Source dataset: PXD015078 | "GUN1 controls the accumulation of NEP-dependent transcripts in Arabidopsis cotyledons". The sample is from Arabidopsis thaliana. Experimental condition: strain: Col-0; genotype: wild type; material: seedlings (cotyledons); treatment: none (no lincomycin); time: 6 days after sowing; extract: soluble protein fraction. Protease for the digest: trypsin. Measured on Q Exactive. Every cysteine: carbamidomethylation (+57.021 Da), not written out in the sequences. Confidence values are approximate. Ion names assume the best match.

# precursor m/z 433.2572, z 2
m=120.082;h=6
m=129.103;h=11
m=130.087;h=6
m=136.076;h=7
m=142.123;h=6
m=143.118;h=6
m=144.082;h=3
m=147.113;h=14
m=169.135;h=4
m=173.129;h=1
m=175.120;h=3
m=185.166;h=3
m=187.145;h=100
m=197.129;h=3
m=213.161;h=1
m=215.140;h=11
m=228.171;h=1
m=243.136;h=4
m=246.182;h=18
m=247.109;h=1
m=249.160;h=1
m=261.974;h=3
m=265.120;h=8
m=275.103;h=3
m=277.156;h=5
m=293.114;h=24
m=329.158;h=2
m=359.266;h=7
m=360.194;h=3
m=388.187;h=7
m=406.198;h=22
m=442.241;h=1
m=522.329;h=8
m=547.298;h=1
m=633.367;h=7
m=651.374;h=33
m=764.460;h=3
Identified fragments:
y1	147.11
y2	246.18
y3	359.27
y4	522.33
y5	651.37
y6	764.46
b2	215.14
y1-H2O	129.10
y1-NH3	130.09
y2-H2O	228.17
y5-H2O	633.37
b2-H2O	197.13
a2	187.15
internal-LV-CO	185.17
internal-LV	213.16
internal-IE	243.14
internal-YL-CO	249.16
internal-EY-CO	265.12
internal-EY-H2O	275.10
internal-YL	277.16
internal-EY	293.11
internal-IEY-H2O	388.19
internal-IEY	406.20
imm. Y	136.08
Candidates:
* TIEYLVK: 95%
PTMs: none | Elemental formula: C41H68N8O12 | Calculated mass: 864.4957 Da | Error: +4.8 ppm | Neutral mass: 864.500 Da